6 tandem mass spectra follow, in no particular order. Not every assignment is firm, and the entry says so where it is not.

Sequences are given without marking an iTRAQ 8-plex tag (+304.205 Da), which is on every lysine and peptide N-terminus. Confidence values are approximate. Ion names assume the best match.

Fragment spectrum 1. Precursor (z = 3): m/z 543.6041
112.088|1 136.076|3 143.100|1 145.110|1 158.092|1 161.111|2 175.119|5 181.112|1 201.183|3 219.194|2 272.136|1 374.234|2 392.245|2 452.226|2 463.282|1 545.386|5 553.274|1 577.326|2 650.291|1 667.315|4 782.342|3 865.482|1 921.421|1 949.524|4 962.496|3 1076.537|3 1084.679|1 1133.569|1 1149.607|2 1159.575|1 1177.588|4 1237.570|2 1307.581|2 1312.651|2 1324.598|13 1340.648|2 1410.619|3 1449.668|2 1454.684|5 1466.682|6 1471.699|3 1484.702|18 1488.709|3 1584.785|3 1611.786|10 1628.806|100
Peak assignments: 1628.806: prec | 175.119: y1 | 1454.684: b10 | 667.315: y5 | 1177.588: b8 | 782.342: y6 | 136.076: imm Y | 962.496: b6 | 1076.537: b7 | 392.245: b1 | 1237.570: y10 | 1340.648: b9 | 452.226: y3 | 577.326: b3 | 1312.651: a9 | 112.088: imm R-NH3 | 272.136: y2-NH3 | 553.274: y4 | 463.282: b2 | 650.291: y5-NH3 | 158.092: y1-NH3 | 1159.575: b8-H2O | 921.421: y7-NH3
Candidate: SANNRDNTYNR
Certainty: near certain, 99%
Mods: only the fixed ones; Backbone bonds with an ion: 9 of 10; Protein: Fibrinogen alpha chain (FGA, P02671); Residues the ladder does not order: N4-R5

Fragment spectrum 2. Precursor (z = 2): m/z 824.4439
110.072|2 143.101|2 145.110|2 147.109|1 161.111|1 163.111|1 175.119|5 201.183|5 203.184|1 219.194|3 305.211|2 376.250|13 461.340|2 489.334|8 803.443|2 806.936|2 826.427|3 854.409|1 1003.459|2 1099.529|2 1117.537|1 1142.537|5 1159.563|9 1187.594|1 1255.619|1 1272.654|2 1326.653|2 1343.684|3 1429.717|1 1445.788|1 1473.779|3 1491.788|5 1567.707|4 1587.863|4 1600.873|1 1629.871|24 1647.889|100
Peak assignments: 1647.889: prec | 376.250: b1 | 1159.563: y10 | 489.334: b2 | 175.119: y1 | 1142.537: y10-NH3 | 1473.779: b11 | 110.072: imm H | 461.340: a2 | 1272.654: y11 | 305.211: whole tag | 1255.619: y11-NH3 | 1445.788: a11 | 854.409: y7
Candidate: ALPAHSYSGRER
Certainty: likely, 80%
Other possibilities: other, long shot, 20%

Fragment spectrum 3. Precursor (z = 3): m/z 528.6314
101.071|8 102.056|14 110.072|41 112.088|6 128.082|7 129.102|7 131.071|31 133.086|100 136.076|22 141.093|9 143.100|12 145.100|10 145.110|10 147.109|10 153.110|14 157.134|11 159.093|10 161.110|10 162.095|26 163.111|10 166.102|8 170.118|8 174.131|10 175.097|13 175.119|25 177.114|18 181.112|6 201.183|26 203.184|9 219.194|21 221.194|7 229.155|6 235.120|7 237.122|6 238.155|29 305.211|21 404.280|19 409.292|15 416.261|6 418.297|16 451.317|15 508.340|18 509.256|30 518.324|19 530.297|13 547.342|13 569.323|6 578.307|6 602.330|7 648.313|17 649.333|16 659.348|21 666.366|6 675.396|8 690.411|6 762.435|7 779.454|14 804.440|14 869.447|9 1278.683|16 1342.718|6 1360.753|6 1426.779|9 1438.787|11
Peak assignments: 175.119: y1 | 136.076: imm Y | 305.211: whole tag | 418.297: b1 | 779.454: y6 | 102.056: imm E | 804.440: b4 | 547.342: b2 | 675.396: b3 | 101.071: imm Q | 762.435: y6-NH3 | 666.366: y5 | 578.307: y4-NH3 | 112.088: imm R-NH3
Candidate: LEQEIATYRR selected as M+1
Certainty: very likely, 90%
Mods: only the fixed ones; Backbone bonds with an ion: 6 of 9; Residues the ladder does not order: A6-R9

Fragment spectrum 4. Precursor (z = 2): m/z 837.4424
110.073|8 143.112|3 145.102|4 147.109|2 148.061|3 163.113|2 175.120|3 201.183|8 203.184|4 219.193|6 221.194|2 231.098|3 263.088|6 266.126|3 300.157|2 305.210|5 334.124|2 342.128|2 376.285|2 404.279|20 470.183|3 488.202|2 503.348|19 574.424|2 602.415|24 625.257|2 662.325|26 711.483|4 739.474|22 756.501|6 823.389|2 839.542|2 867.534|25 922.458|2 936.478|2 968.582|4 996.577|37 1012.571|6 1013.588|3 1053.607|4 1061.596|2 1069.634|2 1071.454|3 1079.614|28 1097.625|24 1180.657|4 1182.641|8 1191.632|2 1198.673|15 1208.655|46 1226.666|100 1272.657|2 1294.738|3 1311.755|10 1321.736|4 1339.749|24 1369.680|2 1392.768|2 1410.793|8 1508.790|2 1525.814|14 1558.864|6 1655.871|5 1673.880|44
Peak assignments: 1226.666: b8 | 1208.655: b8-H2O | 996.577: b6 | 1079.614: b7-H2O | 867.534: b5 | 1097.625: b7 | 602.415: b3 | 1339.749: b9 | 739.474: b4 | 404.279: b1 | 503.348: b2 | 1198.673: a8 | 1525.814: b11 | 1311.755: a9 | 110.073: imm H | 1410.793: b10 | 263.088: y2 | 305.210: whole tag | 968.582: a6 | 1321.736: b9-H2O | 711.483: a4 | 148.061: y1 | 231.098: internal ET | 1071.454: y9 | 266.126: internal HQ | 574.424: a3 | 839.542: a5 | 376.285: a1 | 488.202: internal QETE | 334.124: y3 | 1392.768: b10-H2O | 1069.634: a7 | 300.157: internal IAD | 1508.790: b11-NH3
Candidate: VVVHQETEIADE selected as M+1
Certainty: very likely, 90%
Mods: only the fixed ones; Backbone bonds with an ion: 11 of 11; Protein: Protein 4.1 (EPB41, P11171); Residues the ladder does not order: none

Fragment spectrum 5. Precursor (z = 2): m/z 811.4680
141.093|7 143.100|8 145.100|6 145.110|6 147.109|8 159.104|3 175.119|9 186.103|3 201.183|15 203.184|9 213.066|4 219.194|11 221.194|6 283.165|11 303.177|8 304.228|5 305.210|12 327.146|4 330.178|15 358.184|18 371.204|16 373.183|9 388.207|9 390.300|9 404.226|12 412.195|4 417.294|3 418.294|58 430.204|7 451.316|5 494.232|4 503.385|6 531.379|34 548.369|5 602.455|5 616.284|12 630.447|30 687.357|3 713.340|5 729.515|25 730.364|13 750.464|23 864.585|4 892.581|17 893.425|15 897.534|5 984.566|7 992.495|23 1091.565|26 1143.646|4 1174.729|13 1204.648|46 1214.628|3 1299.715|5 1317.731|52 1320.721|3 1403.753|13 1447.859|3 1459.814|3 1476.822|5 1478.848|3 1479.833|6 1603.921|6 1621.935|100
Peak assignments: no assignments
Candidate: none found

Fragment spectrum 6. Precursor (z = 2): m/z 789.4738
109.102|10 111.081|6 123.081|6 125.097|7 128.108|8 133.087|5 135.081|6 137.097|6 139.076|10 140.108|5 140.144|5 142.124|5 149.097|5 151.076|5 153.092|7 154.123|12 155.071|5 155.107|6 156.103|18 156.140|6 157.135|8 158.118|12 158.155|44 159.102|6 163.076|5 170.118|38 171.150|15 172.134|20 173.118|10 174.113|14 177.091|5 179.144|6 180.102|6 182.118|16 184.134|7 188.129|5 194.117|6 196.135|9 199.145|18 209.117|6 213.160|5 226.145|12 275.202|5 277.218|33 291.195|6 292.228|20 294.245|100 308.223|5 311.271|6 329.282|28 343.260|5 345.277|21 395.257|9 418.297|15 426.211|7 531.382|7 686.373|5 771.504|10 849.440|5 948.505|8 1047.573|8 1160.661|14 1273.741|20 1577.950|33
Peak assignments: no assignments
Candidate: no confident match

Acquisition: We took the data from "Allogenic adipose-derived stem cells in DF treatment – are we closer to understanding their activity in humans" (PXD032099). The sample comes from Homo sapiens. Wound scrapings lysed, sonicated, methanol/chloroform precipitated, LysC/trypsin digested, iTRAQ 8-plex labelled in three sets, high-pH prefractionated, nanoUPLC reversed-phase LC-MS/MS on Q Exactive Orbitrap (HCD); MaxQuant search. Proteins were cut into peptides with trypsin. Acquisition was done on Q Exactive. The software merged each recognised isotope cluster into one peak at charge 1.